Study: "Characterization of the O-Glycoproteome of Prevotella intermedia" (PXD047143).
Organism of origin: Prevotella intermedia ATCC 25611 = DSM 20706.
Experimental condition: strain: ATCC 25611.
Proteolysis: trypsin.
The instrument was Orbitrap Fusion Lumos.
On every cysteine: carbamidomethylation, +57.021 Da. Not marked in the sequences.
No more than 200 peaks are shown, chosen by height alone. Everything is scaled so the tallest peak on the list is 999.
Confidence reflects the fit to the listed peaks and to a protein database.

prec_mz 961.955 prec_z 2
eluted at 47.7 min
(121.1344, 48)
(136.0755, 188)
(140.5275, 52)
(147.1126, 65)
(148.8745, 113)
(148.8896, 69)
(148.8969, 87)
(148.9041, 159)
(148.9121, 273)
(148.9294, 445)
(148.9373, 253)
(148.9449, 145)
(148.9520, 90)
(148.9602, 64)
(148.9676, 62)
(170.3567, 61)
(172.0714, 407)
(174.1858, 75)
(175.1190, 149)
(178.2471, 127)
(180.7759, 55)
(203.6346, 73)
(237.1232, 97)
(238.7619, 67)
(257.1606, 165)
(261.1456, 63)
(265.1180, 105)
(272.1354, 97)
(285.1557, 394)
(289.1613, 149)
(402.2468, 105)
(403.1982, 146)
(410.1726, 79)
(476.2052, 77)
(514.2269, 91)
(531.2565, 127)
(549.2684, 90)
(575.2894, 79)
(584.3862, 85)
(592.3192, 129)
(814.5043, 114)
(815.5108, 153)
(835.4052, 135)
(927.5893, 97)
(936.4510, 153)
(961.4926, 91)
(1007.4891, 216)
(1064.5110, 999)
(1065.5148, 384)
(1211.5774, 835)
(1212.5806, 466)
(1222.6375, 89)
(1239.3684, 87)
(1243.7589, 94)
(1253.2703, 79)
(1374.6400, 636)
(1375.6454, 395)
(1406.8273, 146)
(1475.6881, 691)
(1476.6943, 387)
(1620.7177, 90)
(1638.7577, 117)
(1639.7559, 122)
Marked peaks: 136.0755 -> immonium Y; 172.0714 -> b2; 175.1190 -> y1; 237.1232 -> internal-YT-CO; 257.1606 -> a3; 265.1180 -> internal-YT; 272.1354 -> y2-NH3; 285.1557 -> b3; 289.1613 -> y2; 402.2468 -> y3; 531.2565 -> b5-H2O; 549.2684 -> b5; 575.2894 -> y4-NH3; 592.3192 -> y4; 835.4052 -> y6; 936.4510 -> y7; 1007.4891 -> y8; 1064.5110 -> y9; 1065.5148 -> y9 M+1; 1211.5774 -> y10; 1212.5806 -> y10 M+1; 1374.6400 -> y11; 1375.6454 -> y11 M+1; 1475.6881 -> y12; 1476.6943 -> y12 M+1; 1638.7577 -> y13; 1639.7559 -> y13 M+1
Match: GNLYTYFGATNEW[Trp->Kynurenin]INR, probability 90%
Modified residues: oxidation to kynurenine on W13 | Matched intensity: 66% | Bond coverage: 13 of 15 | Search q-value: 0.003 | Observed mass: 1921.895 Da | Residues whose order the peaks leave open: G1-N2, N11-E12